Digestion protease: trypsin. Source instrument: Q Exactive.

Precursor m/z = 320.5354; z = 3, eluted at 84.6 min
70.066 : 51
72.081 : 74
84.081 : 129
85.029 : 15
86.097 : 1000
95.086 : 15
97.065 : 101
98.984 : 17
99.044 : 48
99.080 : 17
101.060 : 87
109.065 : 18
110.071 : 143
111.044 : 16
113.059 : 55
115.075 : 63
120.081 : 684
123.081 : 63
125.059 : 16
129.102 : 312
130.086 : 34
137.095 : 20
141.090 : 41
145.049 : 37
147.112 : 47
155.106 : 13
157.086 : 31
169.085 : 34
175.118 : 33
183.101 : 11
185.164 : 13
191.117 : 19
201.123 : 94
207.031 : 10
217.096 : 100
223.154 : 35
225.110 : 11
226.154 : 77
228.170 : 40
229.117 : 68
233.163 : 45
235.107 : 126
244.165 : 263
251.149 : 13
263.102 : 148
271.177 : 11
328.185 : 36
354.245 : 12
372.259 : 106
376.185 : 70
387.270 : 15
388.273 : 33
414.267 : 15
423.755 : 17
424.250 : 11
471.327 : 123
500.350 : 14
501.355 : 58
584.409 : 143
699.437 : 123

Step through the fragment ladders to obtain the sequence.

The neutral mass calculated from the precursor m/z 320.5354 and charge 3+ is 958.584 Da.

Start at 19.018 (water plus a proton) and follow the y series from the C-terminus:
y1 147.112: +128.094 = K
y2 244.165: +97.053 = P
y3 372.259: +128.094 = K
y4 471.327: +99.068 = V
y5 584.409: +113.082 = L/I
y6 699.437: +115.028 = D
MH+ exceeds the last y ion by 260.15, corresponding to a gap consistent with F + L/I

The steps fix <gap 260.15>DLVKPK, where a mass stands for residues that they leave open. Read L as L or I.

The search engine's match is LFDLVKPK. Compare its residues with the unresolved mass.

260.15 = LF (calculated 260.152)
The peptide's calculated mass is 958.585 Da.

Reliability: high, 99%
Fragment assignments: immonium P at 70.066, immonium V at 72.081, immonium K-NH3 at 84.081, immonium L/I at 86.097, immonium F at 120.081, y1-H2O+ at 129.102, y1-NH3+ at 130.086, y1+ at 147.112, internal-DL-CO at 201.123, y2-H2O+ at 226.154, internal-VK at 228.170, internal-DL at 229.117, a2+ at 233.163, internal-FD-CO at 235.107, y2+ at 244.165, internal-FD at 263.102, internal-DLV at 328.185, y3+ at 372.259, b3+ at 376.185, y7++ at 423.755, y4+ at 471.327, y5+ at 584.409, y6+ at 699.437